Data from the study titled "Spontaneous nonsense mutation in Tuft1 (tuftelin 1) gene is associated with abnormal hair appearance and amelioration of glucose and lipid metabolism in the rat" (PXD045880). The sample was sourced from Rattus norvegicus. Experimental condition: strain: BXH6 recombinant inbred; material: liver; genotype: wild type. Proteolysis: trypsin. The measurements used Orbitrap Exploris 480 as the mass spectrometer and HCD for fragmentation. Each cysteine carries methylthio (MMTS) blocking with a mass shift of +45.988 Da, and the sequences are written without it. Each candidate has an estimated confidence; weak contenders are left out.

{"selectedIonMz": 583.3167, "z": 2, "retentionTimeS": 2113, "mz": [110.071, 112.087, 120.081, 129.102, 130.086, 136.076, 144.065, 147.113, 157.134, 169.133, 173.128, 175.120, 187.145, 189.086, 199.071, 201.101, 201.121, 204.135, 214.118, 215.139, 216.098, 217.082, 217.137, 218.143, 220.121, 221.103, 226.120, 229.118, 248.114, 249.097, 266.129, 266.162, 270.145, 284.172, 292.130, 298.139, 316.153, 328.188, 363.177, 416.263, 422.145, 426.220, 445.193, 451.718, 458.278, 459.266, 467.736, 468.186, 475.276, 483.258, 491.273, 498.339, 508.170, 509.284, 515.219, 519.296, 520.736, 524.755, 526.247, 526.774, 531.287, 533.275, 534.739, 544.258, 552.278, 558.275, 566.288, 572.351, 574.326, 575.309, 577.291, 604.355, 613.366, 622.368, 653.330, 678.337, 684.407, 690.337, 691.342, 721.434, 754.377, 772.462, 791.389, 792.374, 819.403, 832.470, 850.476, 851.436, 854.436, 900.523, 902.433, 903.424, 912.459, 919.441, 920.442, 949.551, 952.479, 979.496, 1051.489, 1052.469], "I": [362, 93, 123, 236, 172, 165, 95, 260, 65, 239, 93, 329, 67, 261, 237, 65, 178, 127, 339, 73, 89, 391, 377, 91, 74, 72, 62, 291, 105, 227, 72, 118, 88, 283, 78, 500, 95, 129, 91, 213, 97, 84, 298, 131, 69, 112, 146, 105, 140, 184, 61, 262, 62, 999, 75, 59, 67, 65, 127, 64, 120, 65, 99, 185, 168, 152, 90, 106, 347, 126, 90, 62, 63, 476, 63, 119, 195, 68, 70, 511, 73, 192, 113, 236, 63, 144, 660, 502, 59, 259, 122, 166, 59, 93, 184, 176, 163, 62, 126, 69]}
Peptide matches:
* DTVEVLPQHK, confident, 99%
Mass error: +4.3 ppm
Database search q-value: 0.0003
Protein: Acyl-CoA dehydrogenase family member 11 (Acad11, B3DMA2)
Position in protein: 8-17
Taxon: Rattus norvegicus
Precursor neutral mass: 1164.619 Da
Fragment assignments:
509.284: y4+
850.476: y7+
721.434: y6+
298.139: b3-H2O+
622.368: y5+
217.082: b2+
110.071: imm. H
445.193: b4+
284.172: y2+
189.086: a2+
147.113: y1+
199.071: b2-H2O+
129.102: y1-H2O+
544.258: b5+
949.551: y8+
130.086: y1-NH3+
832.470: y7-H2O+
475.276: y8++
328.188: internal-VEV
526.247: b5-H2O+
266.162: y2-H2O+
316.153: b3+
363.177: internal-PQH
491.273: y4-H2O+